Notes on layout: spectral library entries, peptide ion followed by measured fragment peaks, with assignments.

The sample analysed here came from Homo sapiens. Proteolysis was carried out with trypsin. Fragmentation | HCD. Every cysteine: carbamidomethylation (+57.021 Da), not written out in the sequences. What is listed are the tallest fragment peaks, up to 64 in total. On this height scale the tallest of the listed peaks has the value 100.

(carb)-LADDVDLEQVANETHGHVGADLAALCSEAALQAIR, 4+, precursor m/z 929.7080
    185.13/10 <LA internal>
    217.08/10 <SE internal>
    228.13/24 <b2+>
    248.07/6 <CS internal>
    274.12/7 <LC internal>
    288.12/8 <SEA internal>
    288.20/33 <y2+>
    300.15/8 <ADL internal>
    302.10/15 <ADD internal>
    343.16/7 <b3+>
    359.10/10 <CSE-H2O internal>
    359.24/41 <y3+>
    377.11/9 <CSE internal>
    415.18/14
    448.15/6 <CSEA internal>
    458.19/39 <b4+>
    487.30/62 <y4+>
    516.19/14
    557.25/17 <b5+>
    559.78/11 <y10++>
    600.38/73 <y5+>
    629.27/6
    671.42/95 <y6+>
    672.29/10 <b6+>
    742.46/100 <y7+>
    785.37/9 <b7+>
    814.72/5
    871.50/41 <y8+>
    907.44/7
    914.41/6 <b8+>
    958.53/86 <y9+>
    964.96/13
    1009.54/8
    1014.49/5
    1021.50/6
    1058.49/5
    1072.01/6
    1087.52/5
    1094.00/10
    1100.55/5 <y10-H2O+>
    1101.53/7 <y10-NH3+>
    1115.50/8 <b21++>
    1118.56/61 <y10+>
    1125.56/5
    1129.52/22
    1141.54/6 <b10+>
    1163.55/5 <y33+++>
    1165.04/16
    1172.05/8 <b22++>
    1186.06/12
    1199.06/6 <b23-NH3++>
    1207.57/23 <b23++>
    1221.58/27
    1231.64/11 <y11+>
    1234.57/15 <b24-NH3++>
    1243.09/53 <b24++>
    1278.13/7
    1288.12/6
    1291.12/8 <b25-NH3++>
    1299.63/23 <b25++>
    1302.67/8
    1379.64/6 <b26++>
    1445.65/6
    1558.72/5 <b30++>
Assignment confidence: firm, 99%